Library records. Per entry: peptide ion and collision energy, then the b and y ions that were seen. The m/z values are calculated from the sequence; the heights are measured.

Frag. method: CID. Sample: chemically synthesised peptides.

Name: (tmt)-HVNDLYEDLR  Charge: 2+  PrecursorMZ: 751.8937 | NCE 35
picco 288.20: 61 (y2)
picco 348.17: 4 (y5++)
picco 367.23: 8 (b1)
picco 403.23: 4 (y3)
picco 404.71: 1 (y6++)
picco 466.30: 8 (b2)
picco 532.27: 8 (y4)
picco 550.78: 1 (b7++)
picco 580.34: 5 (b3)
picco 608.30: 11 (b8++)
picco 664.84: 2 (b9++)
picco 695.37: 54 (b4)
picco 808.45: 49 (b5)
picco 923.45: 4 (y7)
picco 971.51: 6 (b6)
picco 1037.49: 11 (y8)
picco 1100.56: 10 (b7)
picco 1136.56: 13 (y9)
picco 1215.58: 100 (b8)
picco 1328.67: 7 (b9)

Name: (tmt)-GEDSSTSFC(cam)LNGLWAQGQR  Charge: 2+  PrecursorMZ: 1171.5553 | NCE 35
picco 360.20: 2 (y3)
picco 416.23: 12 (b2)
picco 488.26: 7 (y4)
picco 515.26: 1 (y9++)
picco 531.26: 100 (b3)
picco 559.29: 15 (y5)
picco 618.29: 9 (b4)
picco 705.33: 14 (b5)
picco 745.37: 32 (y6)
picco 806.37: 16 (b6)
picco 819.40: 2 (y14++)
picco 858.46: 9 (y7)
picco 893.40: 18 (b7)
picco 915.48: 39 (y8)
picco 963.94: 2 (y17++)
picco 1028.46: 1 (y18++)
picco 1029.52: 36 (y9)
picco 1040.47: 23 (b8)
picco 1142.61: 22 (y10)
picco 1200.50: 19 (b9)
picco 1302.64: 38 (y11)
picco 1313.59: 16 (b10)
picco 1427.63: 22 (b11)
picco 1449.71: 20 (y12)
picco 1484.65: 14 (b12)
picco 1536.74: 21 (y13)
picco 1597.74: 21 (b13)
picco 1637.79: 13 (y14)
picco 1724.82: 10 (y15)
picco 1783.82: 14 (b14)
picco 1811.85: 83 (y16)
picco 1854.85: 10 (b15)
picco 1926.88: 8 (y17)
picco 1982.91: 9 (b16)

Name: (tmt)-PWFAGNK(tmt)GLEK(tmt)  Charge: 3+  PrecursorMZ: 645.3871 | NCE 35
picco 188.64: 4 (y1++)
picco 376.28: 50 (y1)
picco 505.32: 31 (y2)
picco 513.30: 40 (b2)
picco 516.84: 30 (y5++)
picco 573.87: 19 (y6++)
picco 602.38: 86 (y7++)
picco 618.40: 23 (y3)
picco 630.37: 50 (b7++)
picco 637.90: 34 (y8++)
picco 658.88: 31 (b8++)
picco 660.37: 39 (b3)
picco 675.42: 45 (y4)
picco 711.43: 100 (y9++)
picco 715.42: 38 (b9++)
picco 731.41: 30 (b4)
picco 779.94: 47 (b10++)
picco 788.43: 33 (b5)
picco 804.47: 59 (y10++)
picco 902.47: 16 (b6)
picco 1032.68: 4 (y5)
picco 1146.72: 2 (y6)
picco 1203.75: 9 (y7)
picco 1274.78: 8 (y8)
picco 1421.85: 3 (y9)
picco 1429.84: 2 (b9)
picco 1607.93: 2 (y10)

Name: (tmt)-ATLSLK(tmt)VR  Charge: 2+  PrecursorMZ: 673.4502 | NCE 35
picco 274.19: 6 (y2)
picco 301.21: 48 (b1)
picco 372.77: 3 (y4++)
picco 402.26: 39 (b2)
picco 416.28: 6 (y5++)
picco 472.83: 11 (y6++)
picco 515.34: 33 (b3)
picco 523.35: 18 (y7++)
picco 536.86: 52 (b6++)
picco 586.39: 100 (b7++)
picco 602.37: 55 (b4)
picco 631.45: 40 (y3)
picco 715.46: 15 (b5)
picco 744.53: 37 (y4)
picco 831.56: 58 (y5)
picco 944.65: 56 (y6)
picco 1045.69: 87 (y7)
picco 1072.71: 32 (b6)
picco 1171.78: 62 (b7)

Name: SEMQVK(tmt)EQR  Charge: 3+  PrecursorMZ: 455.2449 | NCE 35
picco 175.12: 2 (y1)
picco 217.08: 14 (b2)
picco 303.18: 7 (y2)
picco 348.12: 3 (b3)
picco 395.24: 19 (y4++)
picco 432.22: 9 (y3)
picco 444.78: 24 (y5++)
picco 466.76: 3 (b6++)
picco 476.18: 2 (b4)
picco 508.81: 18 (y6++)
picco 531.28: 4 (b7++)
picco 574.33: 100 (y7++)
picco 575.25: 20 (b5)
picco 595.31: 4 (b8++)
picco 638.85: 1 (y8++)

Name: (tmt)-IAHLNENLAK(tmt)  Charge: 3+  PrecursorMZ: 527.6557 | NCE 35
picco 276.18: 8 (b3++)
picco 332.72: 5 (b4++)
picco 343.25: 2 (b1)
picco 376.28: 39 (y1)
picco 389.74: 39 (b5++)
picco 414.29: 6 (b2)
picco 447.31: 87 (y2)
picco 454.26: 43 (b6++)
picco 459.27: 2 (y6++)
picco 511.29: 51 (b7++)
picco 515.81: 32 (y7++)
picco 551.35: 25 (b3)
picco 560.40: 24 (y3)
picco 567.83: 100 (b8++)
picco 584.34: 3 (y8++)
picco 603.35: 23 (b9++)
picco 664.43: 14 (b4)
picco 674.44: 21 (y4)
picco 778.48: 2 (b5)
picco 803.48: 8 (y5)
picco 917.53: 4 (y6)

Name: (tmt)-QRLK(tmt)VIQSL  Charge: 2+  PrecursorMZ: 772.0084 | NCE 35
picco 358.23: 2 (b1)
picco 492.84: 12 (b4++)
picco 514.33: 4 (b2)
picco 515.35: 1 (y7++)
picco 542.37: 20 (b5++)
picco 593.40: 2 (y8++)
picco 598.92: 34 (b6++)
picco 627.41: 3 (b3)
picco 662.95: 100 (b7++)
picco 706.46: 46 (b8++)
picco 916.60: 4 (y6)
picco 984.67: 2 (b4)
picco 1029.69: 7 (y7)
picco 1083.74: 5 (b5)
picco 1185.79: 3 (y8)
picco 1196.82: 9 (b6)
picco 1324.88: 2 (b7)

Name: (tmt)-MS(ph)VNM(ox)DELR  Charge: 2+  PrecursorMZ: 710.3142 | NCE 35
picco 288.20: 21 (y2)
picco 361.21: 7 (b1)
picco 417.25: 24 (y3)
picco 528.21: 5 (b2)
picco 530.21: 3 (y8++)
picco 532.27: 4 (y4)
picco 627.28: 3 (b3)
picco 679.31: 100 (y5)
picco 741.32: 3 (b4)
picco 793.35: 12 (y6)
picco 888.36: 3 (b5)
picco 892.42: 21 (y7)
picco 1003.38: 15 (b6)
picco 1059.42: 2 (y8)
picco 1132.43: 11 (b7)
picco 1245.51: 6 (b8)

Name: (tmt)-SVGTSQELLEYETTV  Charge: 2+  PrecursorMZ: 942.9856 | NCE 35
picco 416.27: 8 (b2)
picco 612.29: 23 (y5)
picco 741.33: 23 (y6)
picco 789.43: 8 (b6)
picco 854.41: 15 (y7)
picco 918.47: 15 (b7)
picco 1031.56: 46 (b8)
picco 1144.64: 85 (b9)
picco 1273.68: 100 (b10)
picco 1436.75: 31 (b11)
picco 1565.79: 23 (b12)

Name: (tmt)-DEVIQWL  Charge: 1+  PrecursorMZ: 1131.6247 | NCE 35
picco 345.20: 6 (b1)
picco 446.24: 6 (y3)
picco 474.24: 25 (b2)
picco 573.31: 38 (b3)
picco 658.39: 5 (y5)
picco 686.39: 54 (b4)
picco 814.45: 100 (b5)
picco 1000.53: 69 (b6)

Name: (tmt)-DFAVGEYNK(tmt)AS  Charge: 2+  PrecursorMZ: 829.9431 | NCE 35
picco 345.20: 22 (b1)
picco 470.75: 2 (y6++)
picco 492.27: 17 (b2)
picco 499.26: 2 (y7++)
picco 534.34: 5 (y3)
picco 563.30: 43 (b3)
picco 584.31: 32 (y9++)
picco 648.39: 11 (y4)
picco 657.85: 6 (y10++)
picco 662.37: 39 (b4)
picco 719.39: 11 (b5)
picco 741.90: 74 (b9++)
picco 777.42: 100 (b10++)
picco 811.45: 20 (y5)
picco 848.44: 18 (b6)
picco 940.49: 7 (y6)
picco 997.52: 55 (y7)
picco 1011.50: 9 (b7)
picco 1096.58: 20 (y8)
picco 1125.54: 7 (b8)
picco 1167.62: 13 (y9)
picco 1314.69: 14 (y10)

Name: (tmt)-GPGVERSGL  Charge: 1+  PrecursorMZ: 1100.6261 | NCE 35
picco 384.24: 1 (b2)
picco 432.26: 77 (y4)
picco 441.27: 19 (b3)
picco 540.33: 55 (b4)
picco 561.30: 10 (y5)
picco 660.37: 5 (y6)
picco 669.38: 100 (b5)
picco 717.39: 7 (y7)
picco 814.44: 76 (y8)
picco 825.48: 98 (b6)
picco 912.51: 34 (b7)
picco 969.53: 45 (b8)

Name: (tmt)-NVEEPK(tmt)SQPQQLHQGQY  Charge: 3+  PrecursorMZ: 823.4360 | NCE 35
picco 310.14: 1 (y2)
picco 344.21: 4 (b1)
picco 443.28: 4 (b2)
picco 495.22: 4 (y4)
picco 572.32: 9 (b3)
picco 578.34: 7 (b6++)
picco 613.80: 3 (y10++)
picco 621.86: 7 (b7++)
picco 632.28: 18 (y5)
picco 685.89: 43 (b8++)
picco 701.37: 100 (b4)
picco 734.41: 3 (b9++)
picco 745.36: 7 (y6)
picco 798.42: 19 (b5)
picco 862.47: 70 (b11++)
picco 873.42: 2 (y7)
picco 884.47: 21 (y13++)
picco 919.01: 87 (b12++)
picco 948.99: 3 (y14++)
picco 987.54: 47 (b13++)
picco 1001.48: 1 (y8)
picco 1013.51: 3 (y15++)
picco 1051.57: 4 (b14++)
picco 1063.05: 3 (y16++)
picco 1080.08: 6 (b15++)
picco 1098.53: 14 (y9)
picco 1155.68: 4 (b6)
picco 1313.62: 1 (y11)
picco 1370.77: 3 (b8)

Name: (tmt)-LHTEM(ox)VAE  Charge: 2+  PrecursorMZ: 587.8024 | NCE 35
picco 219.10: 2 (y2)
picco 318.17: 2 (y3)
picco 355.71: 2 (b4++)
picco 429.22: 42 (b5++)
picco 465.20: 24 (y4)
picco 478.76: 79 (b6++)
picco 480.31: 15 (b2)
picco 514.28: 100 (b7++)
picco 581.36: 1 (b3)
picco 710.40: 7 (b4)
picco 857.44: 4 (b5)
picco 956.51: 2 (b6)